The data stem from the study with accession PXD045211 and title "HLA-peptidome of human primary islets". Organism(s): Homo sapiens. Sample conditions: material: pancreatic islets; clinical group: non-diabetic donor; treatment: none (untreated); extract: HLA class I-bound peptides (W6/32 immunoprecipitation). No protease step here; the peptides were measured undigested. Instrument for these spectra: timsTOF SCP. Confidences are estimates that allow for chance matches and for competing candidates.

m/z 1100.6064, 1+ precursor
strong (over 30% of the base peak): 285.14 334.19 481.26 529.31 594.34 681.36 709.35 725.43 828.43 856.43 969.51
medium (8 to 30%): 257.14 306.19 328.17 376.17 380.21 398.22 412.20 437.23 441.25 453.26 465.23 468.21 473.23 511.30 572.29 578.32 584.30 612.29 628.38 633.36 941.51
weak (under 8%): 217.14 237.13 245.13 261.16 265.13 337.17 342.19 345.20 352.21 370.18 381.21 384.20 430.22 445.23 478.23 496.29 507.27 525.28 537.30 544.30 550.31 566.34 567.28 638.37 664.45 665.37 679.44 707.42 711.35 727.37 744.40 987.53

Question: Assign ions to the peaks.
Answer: y4+ (529.31), y5+ (628.38), y6+ (725.43), b2+ (245.13), b3+ (376.17), b4+ (473.23), b5+ (572.29), b6+ (709.35), b7+ (856.43), b8+ (969.51), y4-H2O+ (511.30), a2+ (217.14), a4+ (445.23), a5+ (544.30), a6+ (681.36), a7+ (828.43), a8+ (941.51), internal VH (237.13), internal HF-CO (257.14), internal FL (261.16), internal HF (285.14), internal MPV (328.17), internal PVH (334.19), internal LMP (342.19), internal VHF (384.20), internal HFL (398.22), internal LMPV (441.25), internal MPVH (465.23), internal PVHF (481.26), internal PVHFL (594.34)

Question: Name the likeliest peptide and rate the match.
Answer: MLMPVHFLL
Confidence: firm, 99%
Other possibilities: -

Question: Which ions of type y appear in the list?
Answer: y4, y5 and y6.